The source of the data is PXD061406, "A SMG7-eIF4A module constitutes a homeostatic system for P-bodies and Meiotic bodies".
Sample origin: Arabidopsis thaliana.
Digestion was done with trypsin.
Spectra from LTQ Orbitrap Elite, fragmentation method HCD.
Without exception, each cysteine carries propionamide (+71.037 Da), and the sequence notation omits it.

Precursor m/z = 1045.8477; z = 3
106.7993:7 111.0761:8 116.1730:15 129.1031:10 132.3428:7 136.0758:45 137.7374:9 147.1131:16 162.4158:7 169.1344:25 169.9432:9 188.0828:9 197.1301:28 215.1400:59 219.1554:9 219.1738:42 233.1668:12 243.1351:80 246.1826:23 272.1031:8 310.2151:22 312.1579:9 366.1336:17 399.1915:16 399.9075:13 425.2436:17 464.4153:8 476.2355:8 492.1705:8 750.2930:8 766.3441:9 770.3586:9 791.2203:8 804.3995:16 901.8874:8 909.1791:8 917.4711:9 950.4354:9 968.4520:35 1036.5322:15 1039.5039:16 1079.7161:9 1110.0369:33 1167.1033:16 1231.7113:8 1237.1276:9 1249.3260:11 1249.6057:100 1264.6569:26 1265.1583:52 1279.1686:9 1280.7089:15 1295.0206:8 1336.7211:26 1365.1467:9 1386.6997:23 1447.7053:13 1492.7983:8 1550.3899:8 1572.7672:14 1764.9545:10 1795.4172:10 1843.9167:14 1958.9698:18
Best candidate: IEYSDPVLFLDTGIWHPLAPTMYDDVK (99%)
Modified residues: none | Chemical formula: C147H215N31O43S | Calculated mass: 3134.5311 Da | Precursor neutral mass: 3134.521 Da
Assignments:
106.7993 7 n/a
111.0761 8 n/a
116.1730 15 n/a
129.1031 10 y1-H2O
132.3428 7 n/a
136.0758 45 immonium Y
137.7374 9 n/a
147.1131 16 y1
162.4158 7 n/a
169.1344 25 PV-CO internal
169.9432 9 n/a
188.0828 9 n/a
197.1301 28 PV internal
215.1400 59 a2
219.1554 9 n/a
219.1738 42 n/a
233.1668 12 n/a
243.1351 80 b2
246.1826 23 y2
272.1031 8 n/a
310.2151 22 PVL internal
312.1579 9 DPV internal
366.1336 17 YSD internal
399.1915 16 SDPV internal
399.9075 13 n/a
425.2436 17 DPVL internal
464.4153 8 n/a
476.2355 8 y4
492.1705 8 n/a
750.2930 8 n/a
766.3441 9 n/a
770.3586 9 y6
791.2203 8 n/a
804.3995 16 n/a
901.8874 8 n/a
909.1791 8 n/a
917.4711 9 b8
950.4354 9 y8-H2O
968.4520 35 y8
1036.5322 15 y18(2+)
1039.5039 16 y9
1079.7161 9 n/a
1110.0369 33 y19(2+)
1167.1033 16 n/a
1231.7113 8 n/a
1237.1276 9 n/a
1249.3260 11 n/a
1249.6057 100 y11
1264.6569 26 y22(2+)
1265.1583 52 y22(2+) M+1
1279.1686 9 n/a
1280.7089 15 n/a
1295.0206 8 n/a
1336.7211 26 n/a
1365.1467 9 n/a
1386.6997 23 y12
1447.7053 13 n/a
1492.7983 8 n/a
1550.3899 8 n/a
1572.7672 14 y13
1764.9545 10 n/a
1795.4172 10 n/a
1843.9167 14 y16
1958.9698 18 y17